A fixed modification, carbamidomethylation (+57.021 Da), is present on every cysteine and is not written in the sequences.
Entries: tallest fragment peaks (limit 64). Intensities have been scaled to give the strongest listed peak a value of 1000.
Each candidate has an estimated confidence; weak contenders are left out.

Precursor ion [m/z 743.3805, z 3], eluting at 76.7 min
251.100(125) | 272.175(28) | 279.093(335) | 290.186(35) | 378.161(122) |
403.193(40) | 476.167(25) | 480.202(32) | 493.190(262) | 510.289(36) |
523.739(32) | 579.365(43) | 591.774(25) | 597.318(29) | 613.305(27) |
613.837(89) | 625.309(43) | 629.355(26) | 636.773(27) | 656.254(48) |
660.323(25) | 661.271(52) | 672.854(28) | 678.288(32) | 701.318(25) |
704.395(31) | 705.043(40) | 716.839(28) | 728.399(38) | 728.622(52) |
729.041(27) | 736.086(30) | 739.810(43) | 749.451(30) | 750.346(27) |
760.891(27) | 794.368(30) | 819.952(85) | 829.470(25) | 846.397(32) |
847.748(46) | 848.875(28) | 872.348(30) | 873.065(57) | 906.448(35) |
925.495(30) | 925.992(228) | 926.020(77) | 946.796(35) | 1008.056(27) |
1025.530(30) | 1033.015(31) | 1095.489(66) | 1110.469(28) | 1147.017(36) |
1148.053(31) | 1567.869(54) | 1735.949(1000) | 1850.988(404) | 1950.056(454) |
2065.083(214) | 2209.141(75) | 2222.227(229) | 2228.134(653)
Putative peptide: YDVDPALLDAKYDSLFIAAK - good
Molecular formula: C104H158N22O32
Theoretical neutral mass: 2227.1413 Da
Share of listed intensity explained: 69%
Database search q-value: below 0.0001
Precursor neutral mass: 2227.120 Da
Ion assignments: 251.100 is a2 | 279.093 is b2 | 378.161 is b3 | 493.190 is b4 | 510.289 is int(PALLD) | 613.837 is y11(2+) | 661.271 is b6 | 749.451 is y7 | 819.952 is y15(2+) | 925.992 is y17(2+) | 1033.015 is b19-17(2+) | 1567.869 is y14 | 1735.949 is y16 | 1850.988 is y17 | 1950.056 is y18 | 2065.083 is y19 | 2228.134 is prec

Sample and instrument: Proteins were cut into peptides with trypsin.